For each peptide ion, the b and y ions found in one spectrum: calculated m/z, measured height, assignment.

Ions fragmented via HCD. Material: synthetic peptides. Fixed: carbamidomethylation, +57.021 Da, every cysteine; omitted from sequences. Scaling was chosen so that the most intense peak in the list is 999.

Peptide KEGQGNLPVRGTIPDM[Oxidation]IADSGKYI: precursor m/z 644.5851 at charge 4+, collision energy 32
[1350.75]=15 "b13"
[911.98]=25 "b17++"
[866.46]=65 "y8"
[855.44]=439 "b16++"
[816.41]=24 "y23+++"
[815.41]=28 "b23+++"
[781.92]=839 "b15++"
[773.40]=38 "y22+++"
[754.39]=103 "y21+++"
[753.38]=273 "y7"
[727.37]=41 "b7"
[724.40]=15 "b14++"
[718.36]=8 "b21+++"
[682.34]=233 "y6"
[675.88]=999 "b13++"
[619.34]=169 "b12++"
[614.29]=35 "b6"
[613.29]=20 "y11++"
[570.63]=27 "b16+++"
[568.81]=7 "b11++"
[567.31]=136 "y5"
[540.30]=19 "b10++"
[507.25]=15 "y9++"
[480.28]=63 "y4"
[443.22]=11 "b4"
[433.73]=8 "y8++"
[423.26]=45 "y3"
[377.19]=8 "y7++"
[364.19]=10 "b7++"
[341.67]=11 "y6++"
[307.65]=7 "b6++"
[295.17]=121 "y2"
[284.16]=13 "y5++"
[258.14]=28 "b2"
[132.10]=93 "y1"

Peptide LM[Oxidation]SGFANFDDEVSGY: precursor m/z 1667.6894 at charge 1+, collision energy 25
[1554.61]=25 "y14"
[1486.62]=158 "b14"
[1429.59]=330 "b13"
[1407.57]=254 "y13"
[1342.56]=999 "b12"
[1320.54]=109 "y12"
[1263.52]=58 "y11"
[1243.49]=425 "b11"
[1116.45]=218 "y10"
[1114.45]=297 "b10"
[1045.41]=355 "y9"
[999.42]=360 "b9"
[931.37]=103 "y8"
[884.40]=362 "b8"
[784.30]=18 "y7"
[737.33]=268 "b7"
[669.27]=6 "y6"
[623.29]=110 "b6"
[554.25]=11 "y5"
[552.25]=54 "b5"
[425.20]=12 "y4"
[405.18]=10 "b4"
[348.16]=5 "b3"
[261.13]=11 "b2"

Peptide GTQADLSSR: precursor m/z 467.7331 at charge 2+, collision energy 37
[776.39]=97 "y7"
[648.33]=468 "y6"
[577.29]=380 "y5"
[462.27]=451 "y4"
[349.18]=258 "y3"
[262.15]=89 "y2"
[175.12]=999 "y1"
[159.08]=260 "b2"

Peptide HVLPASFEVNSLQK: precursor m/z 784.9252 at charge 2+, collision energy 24
[1431.78]=57 "y13"
[1422.74]=20 "b13"
[1332.72]=673 "y12"
[1294.68]=47 "b12"
[1219.63]=999 "y11"
[1181.59]=12 "b11"
[1122.58]=27 "y10"
[1094.56]=13 "b10"
[1051.54]=45 "y9"
[980.52]=21 "b9"
[964.51]=35 "y8"
[881.45]=24 "b8"
[817.44]=17 "y7"
[752.41]=18 "b7"
[688.40]=31 "y6"
[666.86]=164 "y12++"
[610.32]=54 "y11++"
[605.34]=7 "b6"
[591.30]=19 "b11++"
[589.33]=36 "y5"
[518.31]=27 "b5"
[475.29]=16 "y4"
[388.26]=7 "y3"
[350.22]=650 "b3"
[275.17]=32 "y2"
[237.13]=746 "b2"
[147.11]=28 "y1"

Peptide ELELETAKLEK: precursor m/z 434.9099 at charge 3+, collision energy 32
[931.55]=96 "y8"
[914.48]=44 "b8"
[818.46]=676 "y7"
[689.42]=946 "y6"
[588.37]=472 "y5"
[530.80]=194 "y9++"
[517.33]=359 "y4"
[485.26]=34 "b4"
[466.28]=404 "y8++"
[409.73]=280 "y7++"
[389.24]=437 "y3"
[372.18]=71 "b3"
[345.21]=521 "y6++"
[294.69]=101 "y5++"
[276.16]=169 "y2"
[243.13]=692 "b2"
[147.11]=999 "y1"

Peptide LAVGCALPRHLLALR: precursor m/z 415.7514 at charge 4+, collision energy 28
[738.43]=34 "y13++"
[722.47]=17 "y6"
[688.90]=999 "y12++"
[660.39]=173 "y11++"
[594.84]=5 "b11++"
[585.41]=16 "y5"
[580.37]=269 "y10++"
[572.29]=6 "b6"
[544.86]=101 "y9++"
[538.30]=5 "b10++"
[516.30]=7 "y14+++"
[501.25]=7 "b5"
[495.96]=14 "b14+++"
[492.63]=55 "y13+++"
[488.31]=268 "y8++"
[472.32]=55 "y4"
[459.60]=44 "y12+++"
[440.60]=55 "y11+++"
[439.79]=7 "y7++"
[363.57]=2 "y9+++"
[361.74]=5 "y6++"
[359.24]=41 "y3"
[325.88]=2 "y8+++"
[293.21]=3 "y5++"
[288.20]=7 "y2"
[284.20]=53 "b3"
[185.13]=102 "b2"
[175.12]=46 "y1"

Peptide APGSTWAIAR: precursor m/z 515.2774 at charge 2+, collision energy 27
[958.51]=25 "y9"
[861.46]=289 "y8"
[855.44]=3 "b9"
[804.44]=59 "y7"
[784.40]=8 "b8"
[717.40]=94 "y6"
[671.31]=6 "b7"
[616.36]=115 "y5"
[600.28]=11 "b6"
[479.76]=999 "y9++"
[430.28]=82 "y4"
[414.20]=14 "b5"
[402.72]=1 "y7++"
[359.24]=28 "y3"
[313.15]=36 "b4"
[308.68]=3 "y5++"
[246.16]=35 "y2"
[226.12]=30 "b3"
[175.12]=21 "y1"
[169.10]=91 "b2"

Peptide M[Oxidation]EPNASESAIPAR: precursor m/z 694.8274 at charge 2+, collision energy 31
[1241.61]=28 "y12"
[1112.57]=999 "y11"
[1046.45]=20 "b10"
[1015.52]=184 "y10"
[933.36]=24 "b9"
[901.47]=300 "y9"
[830.44]=465 "y8"
[775.29]=8 "b7"
[743.40]=218 "y7"
[646.25]=20 "b6"
[614.36]=292 "y6"
[559.22]=83 "b5"
[556.79]=796 "y11++"
[527.33]=105 "y5"
[488.18]=20 "b4"
[456.29]=101 "y4"
[374.14]=28 "b3"
[343.21]=741 "y3"
[277.09]=267 "b2"
[246.16]=18 "y2"
[175.12]=68 "y1"

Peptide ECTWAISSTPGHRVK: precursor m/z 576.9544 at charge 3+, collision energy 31
[1152.65]=30 "y11"
[968.53]=238 "y9"
[881.50]=87 "y8"
[794.46]=84 "y7"
[791.88]=32 "b14++"
[720.39]=301 "y13++"
[693.42]=529 "y6"
[669.87]=314 "y12++"
[596.36]=51 "y5"
[576.83]=999 "y11++"
[541.31]=328 "y10++"
[484.77]=307 "y9++"
[441.25]=41 "y8++"
[391.13]=27 "b3"
[347.21]=270 "y6++"
[290.08]=124 "b2"
[147.11]=179 "y1"

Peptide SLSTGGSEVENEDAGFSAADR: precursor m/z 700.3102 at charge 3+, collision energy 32
[1380.60]=26 "y13"
[1281.53]=28 "y12"
[1152.49]=91 "y11"
[1038.45]=93 "y10"
[949.90]=39 "y19++"
[947.43]=22 "b10"
[909.41]=436 "y9"
[818.39]=21 "b9"
[794.38]=493 "y8"
[723.34]=999 "y7"
[719.32]=23 "b8"
[666.32]=307 "y6"
[519.25]=741 "y5"
[432.22]=242 "y4"
[362.17]=19 "y7++"
[361.18]=114 "y3"
[333.66]=23 "y6++"
[290.15]=45 "y2"
[201.12]=137 "b2"
[175.12]=347 "y1"

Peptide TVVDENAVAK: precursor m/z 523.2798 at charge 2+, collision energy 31
[944.50]=17 "y9"
[845.44]=999 "y8"
[828.41]=15 "b8"
[746.37]=335 "y7"
[729.34]=13 "b7"
[631.34]=109 "y6"
[502.30]=45 "y5"
[472.76]=16 "y9++"
[423.22]=60 "y8++"
[415.22]=12 "b4"
[388.26]=12 "y4"
[317.22]=19 "y3"
[300.19]=36 "b3"
[218.15]=47 "y2"
[201.12]=534 "b2"
[147.11]=70 "y1"

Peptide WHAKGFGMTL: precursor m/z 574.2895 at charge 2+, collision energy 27
[1016.48]=179 "b9"
[961.49]=206 "y9"
[915.43]=430 "b8"
[824.43]=999 "y8"
[753.40]=111 "y7"
[508.74]=233 "b9++"
[481.25]=587 "y9++"
[458.22]=130 "b8++"
[395.18]=106 "b3"
[324.15]=785 "b2"
[233.15]=755 "y2"
[132.10]=283 "y1"